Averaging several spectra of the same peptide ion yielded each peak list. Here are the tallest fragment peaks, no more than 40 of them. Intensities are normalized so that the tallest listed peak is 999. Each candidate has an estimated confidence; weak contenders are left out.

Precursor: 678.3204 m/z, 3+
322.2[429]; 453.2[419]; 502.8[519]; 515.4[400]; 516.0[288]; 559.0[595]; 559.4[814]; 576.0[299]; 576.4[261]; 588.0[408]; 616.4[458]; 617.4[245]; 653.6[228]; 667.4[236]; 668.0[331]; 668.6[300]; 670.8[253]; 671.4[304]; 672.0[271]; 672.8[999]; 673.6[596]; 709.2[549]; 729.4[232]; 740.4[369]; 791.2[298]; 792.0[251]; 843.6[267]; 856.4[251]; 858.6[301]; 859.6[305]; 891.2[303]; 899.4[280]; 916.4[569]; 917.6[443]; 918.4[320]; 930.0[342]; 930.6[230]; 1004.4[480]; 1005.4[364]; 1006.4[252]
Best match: TNC[+57.0215]TVSDLIIGNEYMFR [very strong]
Intensity explained: 53%
Backbone bonds with an ion: 9 of 16
Order taken from the database: T1-V5, S6-L8, N12-E13
Ions assigned: [(322.2, "y_2"), (453.2, "y_3"), (616.4, "y_4"), (859.6, "y_6"), (916.4, "y_7"), (515.4, "y_8²⁺"), (729.4, "y_12²⁺"), (576.0, "b_5"), (891.2, "b_8"), (1004.4, "b_9"), (502.8, "b_9²⁺"), (559.4, "b_10²⁺"), (588.0, "b_11²⁺"), (709.2, "b_13²⁺"), (791.2, "b_14²⁺"), (856.4, "b_15²⁺"), (930.0, "b_16²⁺"), (899.4, "y_7-NH3"), (617.4, "y_4 isotope"), (1005.4, "b_9 isotope")]

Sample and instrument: Taxon: Danio rerio. The data were collected using CID fragmentation. Expect fragment mass errors of up to 0.5 m/z.